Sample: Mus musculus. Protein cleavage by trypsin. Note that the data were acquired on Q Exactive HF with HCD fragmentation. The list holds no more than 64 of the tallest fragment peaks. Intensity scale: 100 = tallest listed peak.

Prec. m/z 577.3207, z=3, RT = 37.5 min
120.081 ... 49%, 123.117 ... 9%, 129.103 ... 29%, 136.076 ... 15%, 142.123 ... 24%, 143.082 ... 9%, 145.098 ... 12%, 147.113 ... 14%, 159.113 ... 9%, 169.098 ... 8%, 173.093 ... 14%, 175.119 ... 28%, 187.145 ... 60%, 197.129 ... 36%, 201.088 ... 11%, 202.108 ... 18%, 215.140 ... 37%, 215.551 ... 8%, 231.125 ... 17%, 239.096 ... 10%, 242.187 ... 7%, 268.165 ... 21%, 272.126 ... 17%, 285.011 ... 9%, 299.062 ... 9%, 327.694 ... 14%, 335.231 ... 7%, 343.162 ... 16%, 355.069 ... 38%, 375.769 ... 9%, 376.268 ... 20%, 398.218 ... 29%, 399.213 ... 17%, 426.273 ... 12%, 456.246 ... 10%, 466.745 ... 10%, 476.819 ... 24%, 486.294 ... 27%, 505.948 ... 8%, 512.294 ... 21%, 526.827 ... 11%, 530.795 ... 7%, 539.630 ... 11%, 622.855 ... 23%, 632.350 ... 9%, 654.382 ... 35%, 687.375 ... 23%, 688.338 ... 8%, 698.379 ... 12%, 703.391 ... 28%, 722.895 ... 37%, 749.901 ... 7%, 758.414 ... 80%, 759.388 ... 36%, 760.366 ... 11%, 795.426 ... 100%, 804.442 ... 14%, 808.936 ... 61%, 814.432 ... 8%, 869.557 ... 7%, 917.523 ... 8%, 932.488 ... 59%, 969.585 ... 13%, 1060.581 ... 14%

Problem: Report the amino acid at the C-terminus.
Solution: R, that is, arginine.

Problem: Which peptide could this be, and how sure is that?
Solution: ITAAEALKHPWISHR
Confidence in the match: firm, 99%

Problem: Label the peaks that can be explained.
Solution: y1 +R = 175.12 | y3 +SH = 399.21 | y4 +I = 512.29 | y5 +W = 698.38 | y6 +P = 795.43 | y6++ = 398.22 | y7 +H = 932.49 | y7++ = 466.75 | y8 +K = 1060.58 | y8++ = 530.80 | y10++ +AL = 622.86 | y11++ +E = 687.38 | y12++ +A = 722.90 | y13++ +A = 758.41 | y13+++ = 505.95 | y14++ +T = 808.94 | y14+++ = 539.63 | b2 +IT = 215.14 | y13-NH3++ = 749.90 | b2-H2O = 197.13 | b3-H2O = 268.17 | b9-H2O = 917.52 | a2 = 187.15 | int(AA) = 143.08 | int(TA-CO) = 145.10 | int(TA) = 173.09 | int(AE) = 201.09 | int(LK) = 242.19 | int(AAE) = 272.13 | int(AAEA) = 343.16